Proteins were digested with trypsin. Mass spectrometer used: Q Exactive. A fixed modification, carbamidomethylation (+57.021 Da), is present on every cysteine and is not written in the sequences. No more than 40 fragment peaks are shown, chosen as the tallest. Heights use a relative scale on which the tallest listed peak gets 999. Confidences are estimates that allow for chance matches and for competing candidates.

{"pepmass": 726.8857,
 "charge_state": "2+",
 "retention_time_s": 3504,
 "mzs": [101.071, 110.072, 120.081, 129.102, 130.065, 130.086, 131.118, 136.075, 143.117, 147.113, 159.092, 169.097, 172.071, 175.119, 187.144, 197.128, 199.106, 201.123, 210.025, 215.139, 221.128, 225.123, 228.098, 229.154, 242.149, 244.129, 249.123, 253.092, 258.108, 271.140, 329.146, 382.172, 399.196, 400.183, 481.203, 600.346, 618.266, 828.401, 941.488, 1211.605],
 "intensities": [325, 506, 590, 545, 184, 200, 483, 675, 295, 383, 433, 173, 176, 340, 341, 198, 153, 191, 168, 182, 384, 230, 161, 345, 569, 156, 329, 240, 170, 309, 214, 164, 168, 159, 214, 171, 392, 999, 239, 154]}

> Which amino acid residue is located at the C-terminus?
It is lysine (K).

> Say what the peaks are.
- y1, 147.11
- y4, 481.20
- y5, 618.27
- y7, 828.40
- y8, 941.49
- y11, 1211.61
- b2, 242.15
- y1-H2O, 129.10
- y1-NH3, 130.09
- b2-NH3, 225.12
- int. GNV, 271.14
- int. QGNV, 399.20
- imm Q, 101.07
- imm H, 110.07

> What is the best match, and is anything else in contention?
1. LQGNVIPIHCSSK (prob. 0.99)

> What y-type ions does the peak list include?
y1, y4, y5, y7, y8 and y11.

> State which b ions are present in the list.
b2.

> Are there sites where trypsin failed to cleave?
It has none.